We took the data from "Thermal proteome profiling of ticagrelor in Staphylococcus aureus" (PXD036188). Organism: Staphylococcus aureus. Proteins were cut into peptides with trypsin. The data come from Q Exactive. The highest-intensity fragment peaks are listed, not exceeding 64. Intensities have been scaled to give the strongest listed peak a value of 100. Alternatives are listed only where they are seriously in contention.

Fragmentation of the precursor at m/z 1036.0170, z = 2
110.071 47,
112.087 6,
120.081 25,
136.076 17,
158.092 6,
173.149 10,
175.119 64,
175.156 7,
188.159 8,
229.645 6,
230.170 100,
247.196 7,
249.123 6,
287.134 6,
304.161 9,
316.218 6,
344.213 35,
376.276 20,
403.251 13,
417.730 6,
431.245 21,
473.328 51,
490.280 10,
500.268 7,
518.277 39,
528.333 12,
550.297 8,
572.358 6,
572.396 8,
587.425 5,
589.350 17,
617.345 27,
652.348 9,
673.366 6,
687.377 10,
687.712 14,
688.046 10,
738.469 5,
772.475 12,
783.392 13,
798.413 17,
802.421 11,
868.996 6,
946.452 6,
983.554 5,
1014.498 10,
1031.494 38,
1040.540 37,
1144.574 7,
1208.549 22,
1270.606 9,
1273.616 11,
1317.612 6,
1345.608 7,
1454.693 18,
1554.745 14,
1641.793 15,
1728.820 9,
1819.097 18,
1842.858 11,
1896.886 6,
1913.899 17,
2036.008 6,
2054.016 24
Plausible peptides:
- [TMT6plex]-NSSVGQNDIEFTFVER, probability 99%
Theoretical neutral mass: 2070.0221 Da
Mass error: -1.3 ppm
Bond coverage: 11 of 15
Measured neutral mass: 2070.019 Da
Residues whose order the peaks leave open: G5-Q6, N7-D8, F11-T12, F13-V14
Identified fragments:
112.087,imm(R-NH3)
120.081,imm(F)
158.092,y_1-NH3
175.119,y_1
230.170,intact tag
249.123,int FT
287.134,y_2-NH3
304.161,y_2
316.218,a_1
344.213,b_1
403.251,a_2
431.245,b_2
490.280,a_3
500.268,b_3-H2O
518.277,b_3
550.297,y_4
589.350,a_4
617.345,b_4
798.413,y_6
802.421,b_6
1031.494,b_8
1040.540,y_8
1144.574,b_9
1273.616,b_10
1454.693,y_12